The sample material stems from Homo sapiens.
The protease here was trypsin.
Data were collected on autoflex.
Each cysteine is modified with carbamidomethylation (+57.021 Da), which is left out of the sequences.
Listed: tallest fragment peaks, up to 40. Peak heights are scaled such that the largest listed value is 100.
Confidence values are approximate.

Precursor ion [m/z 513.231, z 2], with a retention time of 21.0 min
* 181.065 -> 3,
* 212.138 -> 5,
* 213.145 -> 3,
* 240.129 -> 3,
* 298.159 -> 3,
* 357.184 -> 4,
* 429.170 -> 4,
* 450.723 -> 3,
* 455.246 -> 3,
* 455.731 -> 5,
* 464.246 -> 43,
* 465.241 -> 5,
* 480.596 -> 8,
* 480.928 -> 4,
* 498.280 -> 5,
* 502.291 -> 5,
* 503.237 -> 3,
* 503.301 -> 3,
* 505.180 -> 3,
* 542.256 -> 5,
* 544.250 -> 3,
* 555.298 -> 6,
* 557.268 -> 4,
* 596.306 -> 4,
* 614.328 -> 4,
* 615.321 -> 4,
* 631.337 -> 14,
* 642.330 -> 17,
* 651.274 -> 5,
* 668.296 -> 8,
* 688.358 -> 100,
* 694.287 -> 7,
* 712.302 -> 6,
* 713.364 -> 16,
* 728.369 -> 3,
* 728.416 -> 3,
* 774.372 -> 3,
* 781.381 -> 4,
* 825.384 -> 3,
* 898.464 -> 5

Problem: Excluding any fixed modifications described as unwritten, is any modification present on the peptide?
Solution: Yes. Modification list: phosphorylation on S2.

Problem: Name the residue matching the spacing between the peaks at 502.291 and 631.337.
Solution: Peak-to-peak difference 129.046; matches glutamate (E), residue mass 129.043.

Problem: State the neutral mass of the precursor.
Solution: 1024.447 Da, obtained as 2 × (m/z − 1.00728).

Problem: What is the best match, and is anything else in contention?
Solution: GS[+79.9663]IGENQIK - 98%

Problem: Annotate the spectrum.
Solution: [(688.358, "y6"), (464.246, "prec-H3PO4(2+)"), (631.337, "y5"), (668.296, "b7-H3PO4"), (502.291, "y4"), (781.381, "b8-H3PO4"), (429.170, "internal-GENQ")]

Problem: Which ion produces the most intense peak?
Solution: For m/z 688.358, the assignment is y6: the last 6 residues (GENQIK), charge 1+.

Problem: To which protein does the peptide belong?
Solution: Isoform 4 of Caldesmon (CALD1, Q05682-4), residues 201 to 209.

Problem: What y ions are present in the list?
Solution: y4, y5 and y6.

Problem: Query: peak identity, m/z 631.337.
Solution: It is y5 at m/z 631.337: the last 5 residues (ENQIK), charge 1+.